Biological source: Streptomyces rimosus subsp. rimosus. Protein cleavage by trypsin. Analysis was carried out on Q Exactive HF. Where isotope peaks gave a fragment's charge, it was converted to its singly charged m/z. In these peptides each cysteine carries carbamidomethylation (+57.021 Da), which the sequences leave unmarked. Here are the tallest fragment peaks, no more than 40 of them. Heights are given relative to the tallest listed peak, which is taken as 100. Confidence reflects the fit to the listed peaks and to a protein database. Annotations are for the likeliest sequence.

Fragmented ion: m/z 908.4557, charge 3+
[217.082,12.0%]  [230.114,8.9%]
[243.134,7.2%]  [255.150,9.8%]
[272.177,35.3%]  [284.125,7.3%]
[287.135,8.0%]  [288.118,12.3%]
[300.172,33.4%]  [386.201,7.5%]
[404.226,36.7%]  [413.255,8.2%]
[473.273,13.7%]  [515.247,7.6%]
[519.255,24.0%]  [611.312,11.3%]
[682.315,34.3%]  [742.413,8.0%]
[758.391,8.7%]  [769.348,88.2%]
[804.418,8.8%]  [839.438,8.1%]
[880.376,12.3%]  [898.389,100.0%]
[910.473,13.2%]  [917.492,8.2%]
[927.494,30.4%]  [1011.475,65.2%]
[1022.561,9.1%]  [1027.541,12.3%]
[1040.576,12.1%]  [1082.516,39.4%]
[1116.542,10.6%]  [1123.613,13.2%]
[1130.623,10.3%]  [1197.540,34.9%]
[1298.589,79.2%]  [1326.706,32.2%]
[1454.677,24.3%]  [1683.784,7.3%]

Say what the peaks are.
y3 +TQR (404.226) | y4 +D (519.255) | y5 +Y (682.315) | y6 +S (769.348) | y7 +E (898.389) | y8 +L (1011.475) | y9 +A (1082.516) | y10 +D (1197.540) | y11 +T (1298.589) | y13 +GV (1454.677) | y15 +TQ (1683.784) | b2 +WL (300.172) | b3 +L (413.255) | b6 +SEL (742.413) | b8 +NA (927.494) | b9 +L (1040.576) | b12 +TQG (1326.706) | y7-18 (880.376) | b7-17 (839.438) | b8-17 (910.473) | b9-18 (1022.561) | b10-18 (1123.613) | a2 (272.177) | int(SE) (217.082) | int(TQ) (230.114) | int(EL) (243.134) | int(TQG) (287.135) | int(TDA) (288.118) | int(TQGV) (386.201)

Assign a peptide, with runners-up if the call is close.
WLLSELNALTQGVTDALESYDTQR [confident]

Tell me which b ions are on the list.
b2, b3, b6, b8, b9 and b12.

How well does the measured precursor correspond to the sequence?
The calculated m/z is 908.4556, so the error is +0.1 ppm.

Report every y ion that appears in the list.
y3, y4, y5, y6, y7, y8, y9, y10, y11, y13 and y15.

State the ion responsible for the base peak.
You are looking at y7 at m/z 898.389, which corresponds to the last 7 residues (ESYDTQR), charge 1+.